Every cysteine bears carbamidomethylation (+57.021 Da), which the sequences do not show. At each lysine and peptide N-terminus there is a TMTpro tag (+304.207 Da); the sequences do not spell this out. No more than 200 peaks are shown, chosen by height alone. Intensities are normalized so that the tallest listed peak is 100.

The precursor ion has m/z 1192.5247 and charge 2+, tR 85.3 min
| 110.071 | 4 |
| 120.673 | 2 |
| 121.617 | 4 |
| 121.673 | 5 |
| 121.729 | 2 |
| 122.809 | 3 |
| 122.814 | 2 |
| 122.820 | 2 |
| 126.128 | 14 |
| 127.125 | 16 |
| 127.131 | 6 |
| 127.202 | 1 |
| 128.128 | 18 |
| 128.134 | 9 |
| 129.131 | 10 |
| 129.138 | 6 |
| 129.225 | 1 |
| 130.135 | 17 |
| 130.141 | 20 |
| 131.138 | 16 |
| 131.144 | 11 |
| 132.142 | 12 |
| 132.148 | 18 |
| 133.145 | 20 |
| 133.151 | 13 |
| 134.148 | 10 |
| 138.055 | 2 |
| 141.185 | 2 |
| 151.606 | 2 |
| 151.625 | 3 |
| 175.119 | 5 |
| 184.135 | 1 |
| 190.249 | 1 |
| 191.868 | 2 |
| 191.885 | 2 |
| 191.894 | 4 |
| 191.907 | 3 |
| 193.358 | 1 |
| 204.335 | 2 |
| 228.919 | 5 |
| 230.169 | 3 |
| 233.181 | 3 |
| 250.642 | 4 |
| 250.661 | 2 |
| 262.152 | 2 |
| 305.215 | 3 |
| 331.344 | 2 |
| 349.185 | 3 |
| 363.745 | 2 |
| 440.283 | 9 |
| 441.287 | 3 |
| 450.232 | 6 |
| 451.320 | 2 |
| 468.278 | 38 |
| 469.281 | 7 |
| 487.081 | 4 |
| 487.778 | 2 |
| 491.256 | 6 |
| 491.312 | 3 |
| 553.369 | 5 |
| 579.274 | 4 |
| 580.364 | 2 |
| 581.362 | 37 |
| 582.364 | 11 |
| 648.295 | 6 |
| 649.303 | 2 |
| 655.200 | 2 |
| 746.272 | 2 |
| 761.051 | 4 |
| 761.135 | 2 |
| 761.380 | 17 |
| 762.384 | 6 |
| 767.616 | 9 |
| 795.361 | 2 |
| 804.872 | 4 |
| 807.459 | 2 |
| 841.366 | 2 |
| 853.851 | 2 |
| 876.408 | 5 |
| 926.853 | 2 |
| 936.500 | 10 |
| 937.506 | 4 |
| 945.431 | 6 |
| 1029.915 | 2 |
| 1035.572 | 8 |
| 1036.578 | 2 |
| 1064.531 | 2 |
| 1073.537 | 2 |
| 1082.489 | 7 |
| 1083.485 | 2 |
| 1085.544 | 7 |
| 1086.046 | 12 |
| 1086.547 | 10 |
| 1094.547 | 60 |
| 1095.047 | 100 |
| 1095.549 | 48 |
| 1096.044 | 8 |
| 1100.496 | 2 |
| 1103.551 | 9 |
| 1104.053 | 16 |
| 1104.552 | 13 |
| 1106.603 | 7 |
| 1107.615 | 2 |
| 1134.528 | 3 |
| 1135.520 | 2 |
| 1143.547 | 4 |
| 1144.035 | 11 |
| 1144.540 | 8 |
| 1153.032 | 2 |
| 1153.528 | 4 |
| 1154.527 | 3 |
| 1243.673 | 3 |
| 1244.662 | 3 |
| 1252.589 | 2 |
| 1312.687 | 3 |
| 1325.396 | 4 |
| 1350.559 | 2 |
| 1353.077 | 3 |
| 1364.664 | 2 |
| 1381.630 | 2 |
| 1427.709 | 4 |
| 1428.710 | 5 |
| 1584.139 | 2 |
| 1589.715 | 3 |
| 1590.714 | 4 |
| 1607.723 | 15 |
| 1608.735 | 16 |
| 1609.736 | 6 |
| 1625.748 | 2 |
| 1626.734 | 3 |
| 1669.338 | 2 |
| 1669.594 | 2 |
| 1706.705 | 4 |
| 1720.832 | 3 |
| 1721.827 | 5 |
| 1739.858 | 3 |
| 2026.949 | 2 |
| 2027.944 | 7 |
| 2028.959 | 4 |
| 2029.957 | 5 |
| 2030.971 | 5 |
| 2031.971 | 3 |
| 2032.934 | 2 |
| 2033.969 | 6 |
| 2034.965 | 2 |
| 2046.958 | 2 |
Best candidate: YLPEEVAHS(ph)DIS(ph)ETSSR
How sure: 0.99
Modifications: phosphorylation on S9 and phosphorylation on S12; Calculated monoisotopic mass: 2383.0307 Da; Mass error: +1.8 ppm; Intensity explained: 43%; Bonds covered: 13 of 16; Source protein: Glutamate receptor ionotropic, NMDA 2A (Grin2a, P35436); Residues: 1051-1067; Organism: Mus musculus
Matched peaks:
mz,ion
110.071,imm H
126.128,reporter ion
127.125,reporter ion
127.131,reporter ion
128.128,reporter ion
128.134,reporter ion
129.131,reporter ion
129.138,reporter ion
130.135,reporter ion
130.141,reporter ion
131.138,reporter ion
131.144,reporter ion
132.142,reporter ion
132.148,reporter ion
133.145,reporter ion
133.151,reporter ion
134.148,reporter ion
175.119,y1
262.152,y2
305.215,intact tag
349.185,y3
440.283,a1
441.287,a1 M+1
450.232,y4
468.278,b1
469.281,b1 M+1
553.369,a2
579.274,y5
581.362,b2
582.364,b2 M+1
648.295,y6-H3PO4
649.303,y6-H3PO4 M+1
746.272,y6
761.380,y7-H3PO4
762.384,y7-H3PO4 M+1
807.459,b4
876.408,y8-H3PO4
936.500,b5
937.506,b5 M+1
1035.572,b6
1036.578,b6 M+1
1106.603,b7
1107.615,b7 M+1
1143.547,parent-H3PO4(2+)
1243.673,b8
1312.687,b9-H3PO4
1350.559,y12-H3PO4
1427.709,b10-H3PO4
1428.710,b10-H3PO4 M+1

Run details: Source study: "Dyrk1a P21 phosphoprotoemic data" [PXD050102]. Species: Mus musculus. Experimental condition: material: whole brain; time: postnatal day 21; extract: phosphopeptide immunoaffinity enrichment. Protease for the digest: trypsin. The fragmentation method was HCD, and the measurements were made on Orbitrap Fusion.